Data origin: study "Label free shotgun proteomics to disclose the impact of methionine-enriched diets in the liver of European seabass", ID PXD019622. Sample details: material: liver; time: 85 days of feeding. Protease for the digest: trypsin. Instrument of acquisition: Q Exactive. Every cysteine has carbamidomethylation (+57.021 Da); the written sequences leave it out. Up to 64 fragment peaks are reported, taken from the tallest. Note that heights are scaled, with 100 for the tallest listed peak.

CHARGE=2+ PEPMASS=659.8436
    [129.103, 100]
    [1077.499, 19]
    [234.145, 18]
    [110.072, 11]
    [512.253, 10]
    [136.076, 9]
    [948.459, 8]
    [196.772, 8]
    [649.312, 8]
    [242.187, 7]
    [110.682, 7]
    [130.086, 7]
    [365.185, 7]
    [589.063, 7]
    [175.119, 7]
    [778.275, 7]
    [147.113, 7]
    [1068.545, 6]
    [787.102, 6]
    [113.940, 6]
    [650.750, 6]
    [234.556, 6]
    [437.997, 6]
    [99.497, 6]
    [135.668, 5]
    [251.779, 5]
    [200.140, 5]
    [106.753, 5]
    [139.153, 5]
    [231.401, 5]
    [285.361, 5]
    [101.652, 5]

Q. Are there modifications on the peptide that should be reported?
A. No, nothing to report.

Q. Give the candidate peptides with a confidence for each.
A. LKEEGLHFMSK
How sure: high

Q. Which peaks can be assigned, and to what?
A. 129.103 = y1-H2O; 1077.499 = y9; 234.145 = y2; 110.072 = imm. H; 512.253 = y4; 948.459 = y8; 649.312 = y5; 242.187 = b2; 130.086 = y1-NH3; 365.185 = y3; 147.113 = y1

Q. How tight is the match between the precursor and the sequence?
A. With a calculated m/z of 659.8448, the error comes to -1.9 ppm.

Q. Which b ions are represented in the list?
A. b2.

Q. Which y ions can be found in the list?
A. y1, y2, y3, y4, y5, y8 and y9.

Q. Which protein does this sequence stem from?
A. Alpha-aminoadipic semialdehyde synthase, mitochondrial (aass, A0A8C4F600), residues 947 to 957.